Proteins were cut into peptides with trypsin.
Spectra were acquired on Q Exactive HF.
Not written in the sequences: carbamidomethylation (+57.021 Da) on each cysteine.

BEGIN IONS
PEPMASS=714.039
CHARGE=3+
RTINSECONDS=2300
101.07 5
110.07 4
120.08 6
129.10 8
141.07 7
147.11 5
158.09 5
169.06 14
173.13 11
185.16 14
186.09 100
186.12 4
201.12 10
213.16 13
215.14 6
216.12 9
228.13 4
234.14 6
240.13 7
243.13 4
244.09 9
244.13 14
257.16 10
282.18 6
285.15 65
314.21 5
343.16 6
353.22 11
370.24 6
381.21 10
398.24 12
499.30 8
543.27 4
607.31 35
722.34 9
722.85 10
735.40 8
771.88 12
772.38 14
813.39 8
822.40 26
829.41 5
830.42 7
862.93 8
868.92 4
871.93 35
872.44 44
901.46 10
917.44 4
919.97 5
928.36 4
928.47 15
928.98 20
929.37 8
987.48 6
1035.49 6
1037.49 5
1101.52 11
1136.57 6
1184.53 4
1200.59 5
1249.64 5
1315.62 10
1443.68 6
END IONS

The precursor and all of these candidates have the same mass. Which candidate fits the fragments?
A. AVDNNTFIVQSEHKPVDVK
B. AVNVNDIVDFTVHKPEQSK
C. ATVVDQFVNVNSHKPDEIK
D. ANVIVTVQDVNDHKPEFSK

(D)
Matching b and y ions: 1 for A, 4 for B, 1 for C and 18 for D.

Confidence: 99%
Fragment matches:
| m/z | ion |
|---|---|
| 101.07 | Imm-Q |
| 110.07 | Imm-H |
| 120.08 | Imm-F |
| 129.10 | y1-H2O |
| 147.11 | y1 |
| 158.09 | a2 |
| 169.06 | b2-NH3 |
| 173.13 | int(VT-CO) |
| 185.16 | int(VI-CO) |
| 186.09 | b2 |
| 201.12 | int(VT) |
| 213.16 | int(VI) |
| 228.13 | int(VQ) |
| 234.14 | y2 |
| 244.09 | int(QD) |
| 257.16 | a3 |
| 285.15 | b3 |
| 314.21 | int(IVT) |
| 343.16 | int(VQD) |
| 370.24 | a4 |
| 381.21 | y3 |
| 398.24 | b4 |
| 607.31 | y5 |
| 722.34 | y12^2 |
| 722.85 | y12^2 iso1 |
| 735.40 | y6 |
| 771.88 | y13^2 |
| 772.38 | y13^2 iso1 |
| 813.39 | y14-H2O^2 |
| 822.40 | y14^2 |
| 862.93 | y15-H2O^2 |
| 871.93 | y15^2 |
| 872.44 | y15^2 iso1 |
| 919.97 | y16-NH3^2 |
| 928.47 | y16^2 |
| 928.98 | y16^2 iso1 |
| 987.48 | y8 |
| 1101.52 | y9 |
| 1200.59 | y10 |
| 1315.62 | y11 |
| 1443.68 | y12 |